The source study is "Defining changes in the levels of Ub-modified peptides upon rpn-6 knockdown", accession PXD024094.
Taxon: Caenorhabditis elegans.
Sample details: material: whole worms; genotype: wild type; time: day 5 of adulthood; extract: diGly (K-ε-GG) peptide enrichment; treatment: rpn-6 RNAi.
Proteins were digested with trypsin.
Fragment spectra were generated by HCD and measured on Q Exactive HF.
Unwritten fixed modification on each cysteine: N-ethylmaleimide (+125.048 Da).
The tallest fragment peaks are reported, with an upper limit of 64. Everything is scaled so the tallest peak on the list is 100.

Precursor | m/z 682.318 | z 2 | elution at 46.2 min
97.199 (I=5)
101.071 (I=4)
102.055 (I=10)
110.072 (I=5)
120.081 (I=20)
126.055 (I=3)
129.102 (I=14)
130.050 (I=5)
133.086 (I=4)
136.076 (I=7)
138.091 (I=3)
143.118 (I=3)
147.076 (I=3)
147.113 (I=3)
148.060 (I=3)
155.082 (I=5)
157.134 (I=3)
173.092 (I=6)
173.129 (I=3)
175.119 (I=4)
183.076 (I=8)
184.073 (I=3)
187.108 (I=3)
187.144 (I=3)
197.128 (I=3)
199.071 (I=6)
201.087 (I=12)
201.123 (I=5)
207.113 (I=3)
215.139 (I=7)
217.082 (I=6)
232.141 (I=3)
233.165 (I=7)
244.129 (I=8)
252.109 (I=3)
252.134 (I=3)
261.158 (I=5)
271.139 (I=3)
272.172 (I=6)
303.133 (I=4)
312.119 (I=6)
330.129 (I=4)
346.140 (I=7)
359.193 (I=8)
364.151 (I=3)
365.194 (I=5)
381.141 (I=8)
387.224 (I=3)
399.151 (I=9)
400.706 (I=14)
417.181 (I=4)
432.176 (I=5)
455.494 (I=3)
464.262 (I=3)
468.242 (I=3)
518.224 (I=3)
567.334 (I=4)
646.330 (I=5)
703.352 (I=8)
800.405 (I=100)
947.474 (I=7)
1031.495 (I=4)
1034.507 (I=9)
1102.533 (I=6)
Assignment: EAESFPGPNYPR - high
Modifications: none; Matched intensity: 60%; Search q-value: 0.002; Protein match: Glutathione S-transferase omega (C02D5.4, D7SFI3); Protein positions: 201-212; Organism: Caenorhabditis elegans; Measured neutral mass: 1362.621 Da; Termini: one end was not made by the enzyme; Order not shown by the fragments: E1-A2, P8-Y10
Fragment assignments: 102.055 is a_1; 120.081 is immonium F; 136.076 is immonium Y; 155.082 is int. PG; 173.092 is a_2; 175.119 is y_1; 183.076 is b_2-H2O; 199.071 is int. ES-H2O; 201.087 is b_2; 217.082 is int. ES; 252.134 is int. PGP; 272.172 is y_2; 312.119 is b_3-H2O; 330.129 is b_3; 346.140 is int. ESF-H2O; 364.151 is int. ESF; 399.151 is b_4-H2O; 400.706 is y_7^2+; 646.330 is y_5; 703.352 is y_6; 800.405 is y_7; 947.474 is y_8; 1034.507 is y_9